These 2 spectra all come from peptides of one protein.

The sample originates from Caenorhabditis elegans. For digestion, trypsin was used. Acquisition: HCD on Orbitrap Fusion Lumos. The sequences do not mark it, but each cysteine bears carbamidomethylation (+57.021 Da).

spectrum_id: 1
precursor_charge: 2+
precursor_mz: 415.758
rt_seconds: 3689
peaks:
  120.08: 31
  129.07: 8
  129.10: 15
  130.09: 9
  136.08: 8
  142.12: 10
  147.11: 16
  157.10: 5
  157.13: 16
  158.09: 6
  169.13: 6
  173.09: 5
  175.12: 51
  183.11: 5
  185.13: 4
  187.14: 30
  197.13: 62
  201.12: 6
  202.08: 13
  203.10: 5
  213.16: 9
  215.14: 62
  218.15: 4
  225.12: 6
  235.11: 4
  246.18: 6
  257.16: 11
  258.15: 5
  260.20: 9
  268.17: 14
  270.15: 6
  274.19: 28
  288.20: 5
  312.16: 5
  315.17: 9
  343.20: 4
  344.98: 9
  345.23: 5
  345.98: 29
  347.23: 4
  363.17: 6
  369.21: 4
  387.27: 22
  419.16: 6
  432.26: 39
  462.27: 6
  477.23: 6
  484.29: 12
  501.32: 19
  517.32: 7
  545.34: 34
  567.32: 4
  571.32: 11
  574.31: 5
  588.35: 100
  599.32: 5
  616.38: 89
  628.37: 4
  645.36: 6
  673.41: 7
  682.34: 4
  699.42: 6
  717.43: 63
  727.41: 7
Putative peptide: ITAISAVR
Probability: 99%
Explained peaks: 616.38: y6 | 717.43: y7 | 215.14: b2 | 197.13: b2-H2O | 175.12: y1 | 432.26: y4 | 545.34: y5 | 187.14: a2 | 274.19: y2 | 157.13: AI-CO internal | 268.17: b3-H2O | 257.16: y2-NH3 | 201.12: IS internal | 158.09: y1-NH3 | 173.09: TA internal | 258.15: SAV internal | 183.11: IS-H2O internal | 345.23: y3 | 343.20: AISA internal | 185.13: AI internal

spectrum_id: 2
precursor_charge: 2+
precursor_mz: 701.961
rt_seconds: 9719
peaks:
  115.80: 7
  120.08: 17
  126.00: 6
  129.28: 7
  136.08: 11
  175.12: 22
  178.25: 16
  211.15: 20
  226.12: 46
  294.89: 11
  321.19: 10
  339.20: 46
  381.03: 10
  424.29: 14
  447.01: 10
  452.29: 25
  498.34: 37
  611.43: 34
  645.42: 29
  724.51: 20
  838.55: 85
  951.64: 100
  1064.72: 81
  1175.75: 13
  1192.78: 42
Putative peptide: LPQILNILPLLR
Probability: 99%
Explained peaks: 951.64: y8 | 838.55: y7 | 1064.72: y9 | 339.20: b3 | 226.12: PQ internal | 1192.78: y10 | 498.34: y4 | 611.43: y5 | 645.42: y11^2 | 452.29: b4 | 175.12: y1 | 724.51: y6 | 211.15: b2 | 424.29: a4 | 1175.75: y10-NH3 | 321.19: b3-H2O

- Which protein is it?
  mRNA transport homolog 4 (mtr-4, Q23223).

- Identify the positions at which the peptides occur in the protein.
  LPQILNILPLLR (425-436), ITAISAVR (721-728).

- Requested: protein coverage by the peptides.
  20 of 1026 residues; coverage 2%.